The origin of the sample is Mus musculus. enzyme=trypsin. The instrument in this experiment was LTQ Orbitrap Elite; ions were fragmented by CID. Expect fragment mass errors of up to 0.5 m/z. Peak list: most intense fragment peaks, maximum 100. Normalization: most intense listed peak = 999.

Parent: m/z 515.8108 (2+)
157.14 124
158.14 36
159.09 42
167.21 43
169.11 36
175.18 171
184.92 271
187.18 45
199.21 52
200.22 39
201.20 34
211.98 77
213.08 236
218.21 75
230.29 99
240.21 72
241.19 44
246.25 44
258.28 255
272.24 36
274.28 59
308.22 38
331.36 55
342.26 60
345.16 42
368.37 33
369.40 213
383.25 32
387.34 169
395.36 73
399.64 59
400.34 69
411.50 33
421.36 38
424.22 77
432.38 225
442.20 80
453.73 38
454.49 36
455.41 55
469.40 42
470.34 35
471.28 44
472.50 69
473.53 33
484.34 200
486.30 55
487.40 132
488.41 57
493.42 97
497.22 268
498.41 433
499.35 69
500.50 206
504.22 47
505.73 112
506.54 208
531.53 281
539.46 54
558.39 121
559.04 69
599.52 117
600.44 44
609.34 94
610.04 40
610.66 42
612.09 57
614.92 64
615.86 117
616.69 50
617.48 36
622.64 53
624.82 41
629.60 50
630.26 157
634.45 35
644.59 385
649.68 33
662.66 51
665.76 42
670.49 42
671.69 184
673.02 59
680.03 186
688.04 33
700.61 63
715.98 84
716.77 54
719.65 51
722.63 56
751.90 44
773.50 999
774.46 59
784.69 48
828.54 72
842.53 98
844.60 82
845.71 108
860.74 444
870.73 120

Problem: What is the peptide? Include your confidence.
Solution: (+57.02)-LSEIVTLAK - 85%

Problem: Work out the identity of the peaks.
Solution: 218.21 = y(2), 230.29 = a(2), 240.21 = b(2)-18, 258.28 = b(2), 331.36 = y(3), 369.40 = b(3)-18, 387.34 = b(3), 432.38 = y(4), 500.50 = b(4), 531.53 = y(5), 599.52 = b(5), 600.44 = b(5) 13C, 644.59 = y(6), 700.61 = b(6), 773.50 = y(7), 774.46 = y(7) 13C, 860.74 = y(8)

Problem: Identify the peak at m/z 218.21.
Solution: You are looking at y(2) at m/z 218.21, which corresponds to the last 2 residues (AK), charge 1+.